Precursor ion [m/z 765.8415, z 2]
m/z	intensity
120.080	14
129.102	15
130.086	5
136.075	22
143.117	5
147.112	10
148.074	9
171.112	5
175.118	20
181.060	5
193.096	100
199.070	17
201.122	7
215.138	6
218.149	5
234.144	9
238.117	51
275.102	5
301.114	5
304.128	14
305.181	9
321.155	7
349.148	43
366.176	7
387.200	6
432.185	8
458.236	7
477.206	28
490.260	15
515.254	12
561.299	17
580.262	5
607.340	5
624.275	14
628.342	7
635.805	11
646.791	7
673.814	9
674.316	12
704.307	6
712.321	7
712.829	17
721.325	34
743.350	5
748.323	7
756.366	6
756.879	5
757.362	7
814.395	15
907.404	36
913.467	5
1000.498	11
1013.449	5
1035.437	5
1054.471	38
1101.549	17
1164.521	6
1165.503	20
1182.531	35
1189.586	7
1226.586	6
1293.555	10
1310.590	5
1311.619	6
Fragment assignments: 147.112 (y1), 234.144 (y2), 305.181 (y3), 490.260 (y5), 561.299 (y6), 721.325 (y7), 907.404 (y8), 1054.471 (y9), 1182.531 (y10), 1310.590 (y11), 349.148 (b2), 477.206 (b3), 624.275 (b4), 129.102 (y1-H2O), 130.086 (y1-NH3), 704.307 (y7-NH3), 1164.521 (y10-H2O), 1165.503 (y10-NH3), 1293.555 (y11-NH3), 646.791 (y11-H2O++), 193.096 (a1), 321.155 (a2), 120.080 (immonium F), 136.075 (immonium Y)
Best match: (cam)-YQQFWC(cam)AGQASK
Assignment confidence: 0.85
Runners-up: n/a
Modifications: carbamidomethylation on the N-terminus and carbamidomethylation on C6; Precursor mass error: -2.4 ppm; Bonds covered: 10 of 11; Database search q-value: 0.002; Residues whose order the peaks leave open: G8-Q9

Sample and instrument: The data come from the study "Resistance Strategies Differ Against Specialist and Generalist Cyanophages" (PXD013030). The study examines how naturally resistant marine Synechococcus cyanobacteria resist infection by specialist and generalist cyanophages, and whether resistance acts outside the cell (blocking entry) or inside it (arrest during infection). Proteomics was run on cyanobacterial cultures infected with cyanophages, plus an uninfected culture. Experimental condition: organism: Synechococcus; treatment: cyanophage infection. Protein cleavage by trypsin. Spectra were recorded on Q Exactive using HCD fragmentation.